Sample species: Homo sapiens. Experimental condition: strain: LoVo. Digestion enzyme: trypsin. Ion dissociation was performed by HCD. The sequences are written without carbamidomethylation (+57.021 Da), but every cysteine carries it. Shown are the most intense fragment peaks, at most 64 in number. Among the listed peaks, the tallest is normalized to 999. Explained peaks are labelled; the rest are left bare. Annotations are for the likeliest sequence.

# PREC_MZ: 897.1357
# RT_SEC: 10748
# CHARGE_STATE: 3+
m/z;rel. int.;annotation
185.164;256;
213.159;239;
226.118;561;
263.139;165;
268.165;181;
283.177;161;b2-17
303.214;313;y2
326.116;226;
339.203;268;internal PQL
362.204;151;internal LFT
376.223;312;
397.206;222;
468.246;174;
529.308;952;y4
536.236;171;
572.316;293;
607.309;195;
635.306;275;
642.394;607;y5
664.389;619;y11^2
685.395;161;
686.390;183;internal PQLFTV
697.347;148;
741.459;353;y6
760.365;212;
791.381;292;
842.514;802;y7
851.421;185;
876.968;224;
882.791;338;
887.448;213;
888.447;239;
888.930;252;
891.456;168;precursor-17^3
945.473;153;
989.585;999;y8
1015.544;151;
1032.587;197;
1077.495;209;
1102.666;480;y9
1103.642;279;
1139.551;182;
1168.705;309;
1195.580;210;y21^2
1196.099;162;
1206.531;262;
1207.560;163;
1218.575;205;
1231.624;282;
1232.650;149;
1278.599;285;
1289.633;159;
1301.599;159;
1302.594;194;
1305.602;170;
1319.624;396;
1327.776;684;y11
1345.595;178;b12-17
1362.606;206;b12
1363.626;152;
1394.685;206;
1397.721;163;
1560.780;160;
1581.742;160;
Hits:
1. [+43.0058]-KKIEEAMDGSETPQLFTVLPEKR (prob. 90%)
Calculated monoisotopic mass: 2688.3793 Da
Precursor error: +2.2 ppm
Bond coverage: 9 of 22
Protein match: Splicing factor 3B subunit 2 (SF3B2, Q13435)
Position in protein: 769-791
Precursor neutral mass: 2688.385 Da
Residues whose order the peaks leave open: K1-K2, I3-T12, P13-Q14, P20-E21, K22-R23